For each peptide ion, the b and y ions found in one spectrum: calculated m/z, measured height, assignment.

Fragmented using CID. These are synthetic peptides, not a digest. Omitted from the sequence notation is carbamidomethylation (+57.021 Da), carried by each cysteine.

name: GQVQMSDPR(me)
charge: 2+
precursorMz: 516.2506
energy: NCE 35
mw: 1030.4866
mz_array: [186.0873, 189.1346, 244.6268, 285.1557, 286.1874, 310.1471, 374.1763, 401.2143, 413.2143, 423.7105, 487.7398, 488.2463, 544.2548, 619.2868, 631.2868, 746.3138, 747.3454, 843.3665, 846.4138]
intensity_array: [3899, 2500, 200, 3799, 8398, 100, 700, 4700, 1899, 7700, 1700, 8999, 3899, 6602, 2200, 5298, 10000, 1100, 4600]
annotation: ["b2", "y1", "y4(2+)", "b3", "y2", "y5(2+)", "y6(2+)", "y3", "b4", "y7(2+)", "y8(2+)", "y4", "b5", "y5", "b6", "b7", "y6", "b8", "y7"]

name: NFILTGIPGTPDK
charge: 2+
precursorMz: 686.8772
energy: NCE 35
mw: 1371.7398
mz_array: [262.1186, 359.1925, 375.2027, 460.2402, 488.2867, 517.2617, 556.3215, 589.3344, 614.3144, 629.8557, 646.3559, 727.3985, 759.4399, 784.4199, 856.4927, 885.4677, 998.5517, 1014.5618, 1111.6146]
intensity_array: [600, 1100, 2400, 200, 900, 200, 200, 1200, 10000, 400, 600, 700, 5601, 2800, 100, 2900, 3401, 1400, 1300]
annotation: ["b2", "y3", "b3", "y4", "b4", "y5", "y11(2+)", "b5", "y6", "y12(2+)", "b6", "y7", "b7", "y8", "b8", "y9", "y10", "b10", "b11"]

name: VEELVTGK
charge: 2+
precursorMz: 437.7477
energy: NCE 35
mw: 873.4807
mz_array: [147.1128, 202.6288, 204.1343, 229.1183, 305.1819, 358.1609, 404.2504, 471.2449, 517.3344, 570.3134, 646.3770, 671.3610, 775.4196]
intensity_array: [1000, 300, 200, 3999, 1200, 700, 1000, 500, 1400, 400, 10000, 100, 1500]
annotation: ["y1", "y4(2+)", "y2", "b2", "y3", "b3", "y4", "b4", "y5", "b5", "y6", "b6", "y7"]

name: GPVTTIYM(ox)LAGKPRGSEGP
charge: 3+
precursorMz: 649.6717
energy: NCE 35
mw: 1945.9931
mz_array: [254.1499, 355.1976, 414.2221, 442.7329, 456.2453, 478.2514, 534.7935, 569.3293, 608.3112, 624.8365, 689.8428, 699.3420, 746.3848, 796.9087, 823.4402, 847.4326, 879.4280, 884.4584, 887.9614, 896.9667, 916.4722, 992.5121, 1063.5492]
intensity_array: [750, 500, 125, 1250, 375, 250, 250, 625, 750, 375, 6499, 1000, 5752, 9624, 250, 10000, 375, 250, 4126, 5249, 5625, 125, 500]
annotation: ["b3", "b4", "y8(2+)", "y9(2+)", "b5", "y10(2+)", "y11(2+)", "b6", "y12(2+)", "b12(2+)", "y13(2+)", "y7", "y14(2+)", "y15(2+)", "b16(2+)", "y16(2+)", "b8", "y9", "b17(2+)", "y17(2+)", "b18(2+)", "b9", "b10"]

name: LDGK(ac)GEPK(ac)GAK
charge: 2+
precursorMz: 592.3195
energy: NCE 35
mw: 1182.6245
mz_array: [229.1183, 275.1714, 286.1397, 445.2769, 449.7533, 456.2453, 478.2640, 513.2667, 535.7775, 542.3297, 642.3093, 671.3723, 728.3937, 898.4993, 909.4677, 955.5208, 966.4891, 1037.5262, 1070.5476]
intensity_array: [400, 1100, 200, 100, 600, 2400, 4500, 200, 700, 7100, 1600, 1000, 10000, 300, 800, 1000, 100, 500, 200]
annotation: ["b2", "y3", "b3", "y4", "y8(2+)", "b4", "y9(2+)", "b5", "y10(2+)", "y5", "b6", "y6", "y7", "y8", "b8", "y9", "b9", "b10", "y10"]

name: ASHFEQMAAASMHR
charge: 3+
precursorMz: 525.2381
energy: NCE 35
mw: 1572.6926
mz_array: [175.1190, 265.6288, 286.6268, 296.1353, 301.1474, 312.1779, 336.6660, 350.6561, 372.1845, 416.1763, 437.7047, 443.2037, 451.6949, 487.2134, 501.7340, 530.2504, 566.2480, 572.2463, 601.2875, 631.7682, 639.7896, 672.3246, 700.3049, 708.3190, 743.3617, 831.3454, 874.4022, 902.3825, 973.4196, 1044.4568]
intensity_array: [1482, 1296, 370, 741, 2593, 1667, 1667, 1111, 1851, 2778, 1667, 5185, 3517, 3334, 2963, 4259, 2037, 741, 8517, 370, 5556, 10000, 4259, 1667, 2963, 2037, 555, 2037, 1111, 370]
annotation: ["y1", "y4(2+)", "b5(2+)", "b3", "y5(2+)", "y2", "y6(2+)", "b6(2+)", "y7(2+)", "b7(2+)", "y8(2+)", "b4", "b8(2+)", "b9(2+)", "y9(2+)", "y4", "b11(2+)", "b5", "y5", "b12(2+)", "y11(2+)", "y6", "b6", "y12(2+)", "y7", "b7", "y8", "b8", "b9", "b10"]

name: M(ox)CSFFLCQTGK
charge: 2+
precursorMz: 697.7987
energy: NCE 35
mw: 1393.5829
mz_array: [204.1343, 305.1819, 308.0733, 395.1053, 427.2155, 433.2405, 500.7497, 542.1738, 544.2657, 593.2712, 689.2422, 706.3552, 802.3262, 853.4236, 962.3569, 1000.4921, 1087.5240, 1090.4155, 1191.4631, 1247.5547, 1248.4846]
intensity_array: [400, 1300, 4099, 1700, 200, 2400, 100, 1200, 200, 9902, 4600, 5400, 2000, 10000, 1000, 6699, 8999, 2600, 1000, 800, 900]
annotation: ["y2", "y3", "b2", "b3", "y7(2+)", "y4", "y8(2+)", "b4", "y9(2+)", "y5", "b5", "y6", "b6", "y7", "b7", "y8", "y9", "b8", "b9", "y10", "b10"]

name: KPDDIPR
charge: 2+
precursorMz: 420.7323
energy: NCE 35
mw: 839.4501
mz_array: [175.1190, 226.1550, 272.1717, 341.1819, 356.6848, 385.2558, 456.2089, 500.2827, 569.2930, 615.3097, 712.3624]
intensity_array: [339, 2712, 678, 1187, 4746, 4575, 2203, 3052, 678, 5425, 10000]
annotation: ["y1", "b2", "y2", "b3", "y6(2+)", "y3", "b4", "y4", "b5", "y5", "y6"]

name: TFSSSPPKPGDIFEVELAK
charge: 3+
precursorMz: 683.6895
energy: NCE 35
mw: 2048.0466
mz_array: [249.1234, 336.1554, 418.2316, 474.7737, 510.2195, 559.3450, 607.8062, 609.3243, 721.8981, 770.4245, 813.9405, 835.4560, 857.4565, 900.9725, 948.5400]
intensity_array: [600, 200, 200, 200, 400, 200, 300, 200, 200, 3101, 1600, 500, 1700, 10000, 100]
annotation: ["b2", "b3", "y7(2+)", "y8(2+)", "b5", "y5", "b12(2+)", "y11(2+)", "y13(2+)", "y14(2+)", "y15(2+)", "y7", "y16(2+)", "y17(2+)", "y8"]

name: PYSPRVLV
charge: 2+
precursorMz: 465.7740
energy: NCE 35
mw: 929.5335
mz_array: [231.1703, 261.1234, 330.2387, 348.1554, 350.6925, 407.2345, 417.2476, 486.3398, 583.3926, 670.4246, 700.3777, 813.4617, 833.4880]
intensity_array: [200, 3899, 100, 1600, 300, 2500, 300, 100, 3101, 10000, 300, 600, 1700]
annotation: ["y2", "b2", "y3", "b3", "b6(2+)", "b7(2+)", "y7(2+)", "y4", "y5", "y6", "b6", "b7", "y7"]

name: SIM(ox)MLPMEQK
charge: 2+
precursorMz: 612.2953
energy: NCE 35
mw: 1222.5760
mz_array: [201.1234, 275.1714, 316.6573, 348.1588, 404.2140, 479.1992, 512.2372, 535.2545, 568.7792, 592.2833, 632.3073, 689.3361, 745.3913, 820.3766, 876.4318, 949.4192, 1023.4672, 1077.4778]
intensity_array: [260, 260, 1559, 1039, 390, 1299, 10000, 260, 260, 4805, 9219, 130, 1948, 260, 2467, 519, 1948, 519]
annotation: ["b2", "y2", "y5(2+)", "b3", "y3", "b4", "y8(2+)", "y4", "y9(2+)", "b5", "y5", "b6", "y6", "b7", "y7", "b8", "y8", "b9"]

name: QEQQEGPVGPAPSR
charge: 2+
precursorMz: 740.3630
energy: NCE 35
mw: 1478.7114
mz_array: [258.1085, 262.1510, 342.1954, 359.2037, 386.1670, 430.2408, 514.2256, 527.2936, 547.7831, 584.3151, 611.8124, 643.2682, 676.3337, 683.3835, 700.2897, 780.4363, 837.4577, 896.4108, 953.4323, 966.5003, 1050.4851, 1094.5588, 1121.5222, 1222.6174]
intensity_array: [577, 192, 385, 2693, 577, 577, 385, 1923, 577, 10000, 577, 1346, 2115, 2500, 769, 1923, 5576, 2307, 769, 1538, 385, 769, 1731, 385]
annotation: ["b2", "y2", "y7(2+)", "y3", "b3", "y4", "b4", "y5", "y11(2+)", "y6", "y12(2+)", "b5", "y13(2+)", "y7", "b6", "y8", "y9", "b8", "b9", "y10", "b10", "y11", "b11", "y12"]

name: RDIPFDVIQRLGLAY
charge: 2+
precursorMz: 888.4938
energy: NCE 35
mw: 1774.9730
mz_array: [272.1353, 385.2194, 620.8435, 629.3406, 677.3855, 692.4090, 705.8962, 744.3675, 762.4383, 797.9568, 820.4676, 843.4359, 933.5516, 956.5200, 1032.6200, 1084.5786, 1147.6470, 1294.7155, 1391.7682, 1504.8522, 1619.8792]
intensity_array: [500, 300, 600, 300, 100, 300, 300, 8599, 600, 1700, 300, 600, 400, 600, 10000, 500, 400, 200, 1400, 1700, 300]
annotation: ["b2", "b3", "b10(2+)", "b5", "b11(2+)", "y6", "b12(2+)", "b6", "b13(2+)", "b14(2+)", "y7", "b7", "y8", "b8", "y9", "b9", "y10", "y11", "y12", "y13", "y14"]

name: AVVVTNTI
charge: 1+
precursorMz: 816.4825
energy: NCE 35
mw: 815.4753
mz_array: [270.1812, 369.2496, 448.2402, 470.2973, 547.3086, 584.3402, 646.3770, 685.3879]
intensity_array: [600, 1300, 1400, 2200, 2500, 2300, 1600, 10000]
annotation: ["b3", "b4", "y4", "b5", "y5", "b6", "y6", "b7"]